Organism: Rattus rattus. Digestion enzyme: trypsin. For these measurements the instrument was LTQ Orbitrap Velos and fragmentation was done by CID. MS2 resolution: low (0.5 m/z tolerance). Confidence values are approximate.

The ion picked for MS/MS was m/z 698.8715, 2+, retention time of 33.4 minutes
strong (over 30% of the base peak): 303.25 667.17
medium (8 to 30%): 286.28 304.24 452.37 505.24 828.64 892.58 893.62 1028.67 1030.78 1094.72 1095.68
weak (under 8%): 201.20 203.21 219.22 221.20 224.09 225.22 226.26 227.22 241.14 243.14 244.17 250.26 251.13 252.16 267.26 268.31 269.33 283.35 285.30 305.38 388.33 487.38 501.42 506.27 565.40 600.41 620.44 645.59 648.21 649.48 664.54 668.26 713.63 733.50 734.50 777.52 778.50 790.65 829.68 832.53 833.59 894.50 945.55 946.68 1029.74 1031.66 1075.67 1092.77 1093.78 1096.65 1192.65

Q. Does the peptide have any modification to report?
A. Yes (an iTRAQ 8-plex tag on the N-terminus and oxidation on M1).

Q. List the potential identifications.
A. [+304.2054]-M[+15.9949]LVLDSDQR (99%)

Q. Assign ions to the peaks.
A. 303.25 is y2; 505.24 is y4; 1094.72 is b7; 892.58 is b5; 893.62 is b5 iso1; 286.28 is y2-NH3; 452.37 is b1; 1095.68 is b7 iso1; 832.53 is y7; 664.54 is b3; 733.50 is y6; 945.55 is y8; 565.40 is b2; 620.44 is y5; 285.30 is y2-H2O; 506.27 is y4 iso1; 946.68 is y8 iso1; 777.52 is b4; 833.59 is y7 iso1; 487.38 is y4-H2O; 734.50 is y6 iso1

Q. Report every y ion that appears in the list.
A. y2, y4, y5, y6, y7 and y8.

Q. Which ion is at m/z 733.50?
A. The peak at m/z 733.50 is y6: the last 6 residues (LDSDQR), charge 1+.

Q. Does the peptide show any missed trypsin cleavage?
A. There are none.

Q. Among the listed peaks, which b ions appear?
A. b1, b2, b3, b4, b5 and b7.